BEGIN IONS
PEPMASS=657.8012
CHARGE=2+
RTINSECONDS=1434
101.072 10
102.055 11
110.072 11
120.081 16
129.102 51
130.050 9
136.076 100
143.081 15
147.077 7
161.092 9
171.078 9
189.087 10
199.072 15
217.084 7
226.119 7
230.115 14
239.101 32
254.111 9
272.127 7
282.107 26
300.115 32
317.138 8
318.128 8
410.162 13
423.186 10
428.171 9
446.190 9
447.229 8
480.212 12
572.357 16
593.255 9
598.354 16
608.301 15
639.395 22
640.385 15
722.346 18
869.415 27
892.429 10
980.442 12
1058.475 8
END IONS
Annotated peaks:
mz,ion
239.101,y2
423.186,y4
480.212,y5
608.301,y6
722.346,y7
869.415,y8
130.050,b1
217.084,b2
318.128,b3
446.190,b4
593.255,b5
892.429,b8
980.442,y9-NH3
199.072,b2-H2O
300.115,b3-H2O
428.171,b4-H2O
1058.475,b10-H2O
102.055,a1
189.087,a2
230.115,TQ internal
447.229,FNKG internal
101.072,imm(Q)
120.081,imm(F)
136.076,imm(Y)
Candidate sequences:
1) (ac)-SSTQFNKGPSYG [firm]
Modifications: acetylation on the N-terminus
Calculated mass: 1313.5888 Da
Intensity explained: 63%
Cleavages seen: 9 of 11
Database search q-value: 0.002
Species: Homo sapiens
Observed mass: 1313.588 Da

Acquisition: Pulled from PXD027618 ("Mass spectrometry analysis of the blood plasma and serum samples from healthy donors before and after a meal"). This sample is of Homo sapiens origin. Sample conditions: material: blood serum; clinical group: healthy; extract: endogenous peptides (below 10 kDa ultrafiltrate, C18 desalted). Sample preparation did not include digestion with a protease. Instrument used: Q Exactive HF.